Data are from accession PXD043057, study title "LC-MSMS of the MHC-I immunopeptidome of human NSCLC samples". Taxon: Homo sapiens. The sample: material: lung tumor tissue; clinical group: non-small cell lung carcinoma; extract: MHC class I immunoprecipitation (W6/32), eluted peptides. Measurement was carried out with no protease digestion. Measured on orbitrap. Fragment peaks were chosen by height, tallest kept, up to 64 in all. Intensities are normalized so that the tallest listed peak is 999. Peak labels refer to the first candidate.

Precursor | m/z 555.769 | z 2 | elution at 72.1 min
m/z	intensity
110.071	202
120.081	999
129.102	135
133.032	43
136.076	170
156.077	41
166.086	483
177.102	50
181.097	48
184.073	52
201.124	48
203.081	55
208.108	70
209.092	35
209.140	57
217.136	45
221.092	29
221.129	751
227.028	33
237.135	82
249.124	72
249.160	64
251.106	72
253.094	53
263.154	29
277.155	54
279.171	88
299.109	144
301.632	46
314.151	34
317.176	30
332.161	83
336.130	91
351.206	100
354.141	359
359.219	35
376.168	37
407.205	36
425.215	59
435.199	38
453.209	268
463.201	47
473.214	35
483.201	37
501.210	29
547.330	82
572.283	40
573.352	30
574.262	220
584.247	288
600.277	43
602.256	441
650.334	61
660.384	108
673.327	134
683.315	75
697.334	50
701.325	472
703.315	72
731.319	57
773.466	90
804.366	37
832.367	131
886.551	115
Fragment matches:
- 166.086: y1+
- 279.171: y2+
- 249.124: b2+
- 602.256: b5+
- 301.632: b5++
- 701.325: b6+
- 832.367: b7+
- 332.161: b3-H2O+
- 584.247: b5-H2O+
- 683.315: b6-H2O+
- 221.129: a2+
- 574.262: a5+
- 673.327: a6+
- 209.140: int. HV-CO
- 237.135: int. HV
- 253.094: int. DH
- 336.130: int. TDH-H2O
- 354.141: int. TDH
- 453.209: int. TDHV
- 483.201: int. DHVM
- 501.210: int. FTDH
- 110.071: imm. H
- 120.081: imm. F
Proposed peptides:
#1 TFTDHVMLF	95%
Chemical formula: C52H75N11O14S
Theoretical neutral mass: 1109.5216 Da
Explained intensity: 69%
Cleavages seen: 5 of 8
Protein match: Probable ATP-dependent RNA helicase DDX27 (DDX27, Q96GQ7)
Position in protein: 430-438
Organism: Homo sapiens
Order not shown by the fragments: T1-F2, T3-H5